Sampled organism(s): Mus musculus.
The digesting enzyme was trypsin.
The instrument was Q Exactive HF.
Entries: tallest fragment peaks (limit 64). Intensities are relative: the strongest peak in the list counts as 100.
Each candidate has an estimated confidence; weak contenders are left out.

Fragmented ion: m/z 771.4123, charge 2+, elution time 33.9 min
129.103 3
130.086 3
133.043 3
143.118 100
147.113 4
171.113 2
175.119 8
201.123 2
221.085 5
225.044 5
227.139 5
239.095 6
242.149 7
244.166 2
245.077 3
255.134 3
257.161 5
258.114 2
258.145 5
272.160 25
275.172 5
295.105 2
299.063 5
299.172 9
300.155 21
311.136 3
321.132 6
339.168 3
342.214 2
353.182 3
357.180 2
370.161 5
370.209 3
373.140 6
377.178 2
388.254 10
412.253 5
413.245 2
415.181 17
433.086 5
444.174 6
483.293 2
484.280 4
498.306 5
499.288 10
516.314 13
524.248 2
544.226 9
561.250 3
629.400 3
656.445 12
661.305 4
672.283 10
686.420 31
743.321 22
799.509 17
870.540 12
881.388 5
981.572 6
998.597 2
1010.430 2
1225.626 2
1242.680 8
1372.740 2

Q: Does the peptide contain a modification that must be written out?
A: Yes; carbamidomethylation on the N-terminus.

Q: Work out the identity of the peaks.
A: 147.113 (y1 +K), 275.172 (y2 +Q), 388.254 (y3 +L), 516.314 (y4 +Q), 629.400 (y5 +I), 686.420 (y6 +G), 799.509 (y7 +I), 870.540 (y8 +A), 998.597 (y9 +Q), 1242.680 (y11 +DE), 171.113 (b1 +[+57.0215]-I), 300.155 (b2 +E), 415.181 (b3 +D), 544.226 (b4 +E), 672.283 (b5 +Q), 743.321 (b6 +A), 129.103 (y1-H2O), 130.086 (y1-NH3), 257.161 (y2-H2O), 258.145 (y2-NH3), 498.306 (y4-H2O), 499.288 (y4-NH3), 981.572 (y9-NH3), 143.118 (a1), 272.160 (a2), 242.149 (IQ internal), 245.077 (ED internal), 299.172 (GIQ internal), 370.209 (QLQ internal), 412.253 (IGIQ internal), 444.174 (DEQA internal), 483.293 (IQLQ internal)

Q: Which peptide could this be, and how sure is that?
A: [+57.0215]-IEDEQAIGIQLQK, 90%

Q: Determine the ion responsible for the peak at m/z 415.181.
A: The signal at m/z 415.181 corresponds to b3, namely the first 3 residues (IED), charge 1+.